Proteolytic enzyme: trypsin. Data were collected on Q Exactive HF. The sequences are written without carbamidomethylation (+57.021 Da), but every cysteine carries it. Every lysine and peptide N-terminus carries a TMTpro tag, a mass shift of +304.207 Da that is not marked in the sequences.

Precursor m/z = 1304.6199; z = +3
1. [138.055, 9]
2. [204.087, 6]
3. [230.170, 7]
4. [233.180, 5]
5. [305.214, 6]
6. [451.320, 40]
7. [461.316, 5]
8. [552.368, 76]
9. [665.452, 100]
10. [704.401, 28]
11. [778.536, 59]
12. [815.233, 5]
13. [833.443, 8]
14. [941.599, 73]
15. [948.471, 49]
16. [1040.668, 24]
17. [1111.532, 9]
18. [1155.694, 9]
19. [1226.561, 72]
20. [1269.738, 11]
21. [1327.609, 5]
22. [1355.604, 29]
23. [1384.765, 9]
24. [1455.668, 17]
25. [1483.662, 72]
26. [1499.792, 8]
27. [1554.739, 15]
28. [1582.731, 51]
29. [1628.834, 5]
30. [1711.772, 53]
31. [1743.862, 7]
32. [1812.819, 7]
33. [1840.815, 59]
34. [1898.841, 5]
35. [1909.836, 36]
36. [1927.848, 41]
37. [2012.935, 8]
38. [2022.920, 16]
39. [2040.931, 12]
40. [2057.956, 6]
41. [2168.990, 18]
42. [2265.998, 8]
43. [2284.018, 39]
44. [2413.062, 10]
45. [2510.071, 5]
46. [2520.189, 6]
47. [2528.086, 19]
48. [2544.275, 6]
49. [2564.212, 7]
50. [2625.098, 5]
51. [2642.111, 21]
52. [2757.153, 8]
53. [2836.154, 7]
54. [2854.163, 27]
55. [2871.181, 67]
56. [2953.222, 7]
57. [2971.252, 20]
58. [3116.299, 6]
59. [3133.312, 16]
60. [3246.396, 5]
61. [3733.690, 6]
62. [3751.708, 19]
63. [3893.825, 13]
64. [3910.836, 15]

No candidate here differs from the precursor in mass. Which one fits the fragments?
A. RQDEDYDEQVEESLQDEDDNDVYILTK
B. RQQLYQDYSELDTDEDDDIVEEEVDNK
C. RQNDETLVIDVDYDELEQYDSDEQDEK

RQDEDYDEQVEESLQDEDDNDVYILTK, candidate A. The b and y ions that match come to 31 for A, 2 for B and 2 for C.

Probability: 99%
Peak identities:
- cleaved tag, 305.21
- y1, 451.32
- b1, 461.32
- y2, 552.37
- y3, 665.45
- b3, 704.40
- y4, 778.54
- b4, 833.44
- y5, 941.60
- b5, 948.47
- y6, 1040.67
- b6, 1111.53
- y7, 1155.69
- b7, 1226.56
- y8, 1269.74
- a8, 1327.61
- b8, 1355.60
- y9, 1384.77
- a9, 1455.67
- b9, 1483.66
- y10, 1499.79
- a10, 1554.74
- b10, 1582.73
- y11, 1628.83
- b11, 1711.77
- y12, 1743.86
- a12, 1812.82
- b12, 1840.82
- b13-H2O, 1909.84
- b13, 1927.85
- a14, 2012.94
- b14-H2O, 2022.92
- b14, 2040.93
- b15, 2168.99
- b16-H2O, 2266.00
- b16, 2284.02
- b17, 2413.06
- b18-H2O, 2510.07
- b18, 2528.09
- b19-H2O, 2625.10
- b20, 2757.15
- b21-H2O, 2854.16
- b22-H2O, 2953.22
- b22, 2971.25
- b23-H2O, 3116.30